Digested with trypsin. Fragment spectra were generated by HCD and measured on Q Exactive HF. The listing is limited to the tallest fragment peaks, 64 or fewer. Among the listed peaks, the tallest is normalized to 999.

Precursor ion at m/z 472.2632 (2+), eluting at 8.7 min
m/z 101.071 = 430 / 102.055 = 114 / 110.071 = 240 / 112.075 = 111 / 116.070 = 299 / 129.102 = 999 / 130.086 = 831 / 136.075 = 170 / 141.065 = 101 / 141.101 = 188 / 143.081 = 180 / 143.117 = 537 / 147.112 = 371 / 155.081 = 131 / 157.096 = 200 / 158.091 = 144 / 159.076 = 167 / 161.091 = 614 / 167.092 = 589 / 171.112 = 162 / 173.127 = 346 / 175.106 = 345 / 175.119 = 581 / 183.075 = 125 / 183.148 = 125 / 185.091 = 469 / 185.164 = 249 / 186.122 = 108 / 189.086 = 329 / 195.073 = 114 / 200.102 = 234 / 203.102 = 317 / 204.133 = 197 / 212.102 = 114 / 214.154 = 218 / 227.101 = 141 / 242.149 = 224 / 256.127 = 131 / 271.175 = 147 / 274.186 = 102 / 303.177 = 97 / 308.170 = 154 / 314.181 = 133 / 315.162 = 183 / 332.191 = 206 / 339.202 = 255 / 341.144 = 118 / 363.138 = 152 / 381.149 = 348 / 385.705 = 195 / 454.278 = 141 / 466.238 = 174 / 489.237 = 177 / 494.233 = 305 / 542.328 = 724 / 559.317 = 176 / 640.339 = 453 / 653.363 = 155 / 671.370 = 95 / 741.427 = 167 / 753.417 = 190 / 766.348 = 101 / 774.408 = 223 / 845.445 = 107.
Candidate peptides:
  TTAQPLQGK (confidence 99%)
Matched intensity: 37%
Bond coverage: 5 of 8
Neutral mass: 942.512 Da
Order not fixed by the main ion series: A3-Q4, P5-L6
Peaks accounted for: immonium Q at 101.071, y1-H2O at 129.102, y1-NH3 at 130.086, y1 at 147.112, a2 at 175.106, b2-H2O at 185.091, y2-H2O at 186.122, b2 at 203.102, y2 at 204.133, b3-H2O at 256.127, y3-H2O at 314.181, y3-NH3 at 315.162, y3 at 332.191, internal QPL at 339.202, y5 at 542.328, y6-NH3 at 653.363, y7 at 741.427